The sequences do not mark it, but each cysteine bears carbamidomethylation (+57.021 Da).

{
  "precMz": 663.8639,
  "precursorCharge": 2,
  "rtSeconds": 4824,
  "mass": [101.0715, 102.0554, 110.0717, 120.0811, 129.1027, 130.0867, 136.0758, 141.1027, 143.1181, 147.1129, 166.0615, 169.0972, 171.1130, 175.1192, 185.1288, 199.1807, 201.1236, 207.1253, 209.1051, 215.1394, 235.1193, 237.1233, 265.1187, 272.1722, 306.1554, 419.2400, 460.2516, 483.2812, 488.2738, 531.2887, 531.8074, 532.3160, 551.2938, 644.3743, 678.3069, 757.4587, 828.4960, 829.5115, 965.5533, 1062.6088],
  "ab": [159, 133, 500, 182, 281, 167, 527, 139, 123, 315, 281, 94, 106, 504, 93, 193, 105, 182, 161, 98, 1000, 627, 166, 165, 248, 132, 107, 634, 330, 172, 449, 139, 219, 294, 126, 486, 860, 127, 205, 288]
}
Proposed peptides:
#1 TYPHAIIAGIDR, near certain
Formula: C60H95N17O17
Theoretical neutral mass: 1325.7092 Da
Mass error: +3.1 ppm
Bond coverage: 8 of 11
Protein: Large ribosomal subunit protein eL27 (rpl-27, P91914)
Peak labels: int PH 235.12, y8 828.50, y9 2+ 483.28, a2 237.12, imm. Y 136.08, y1 175.12, imm. H 110.07, y7 757.46, y10 2+ 531.81, y6 644.37, y10 1062.61, int PHA 306.16, y9 965.55, int PH-CO 207.13, y5 531.29, b2 265.12, int HA 209.11, int PHAI 419.24, int GI-CO 143.12, y4 460.25, int GI 171.11, int AI 185.13

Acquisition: The study covers Caenorhabditis elegans and Homo sapiens. Cleaved with trypsin. The peptide ions were fragmented by HCD; the mass spectrometer was Q Exactive HF.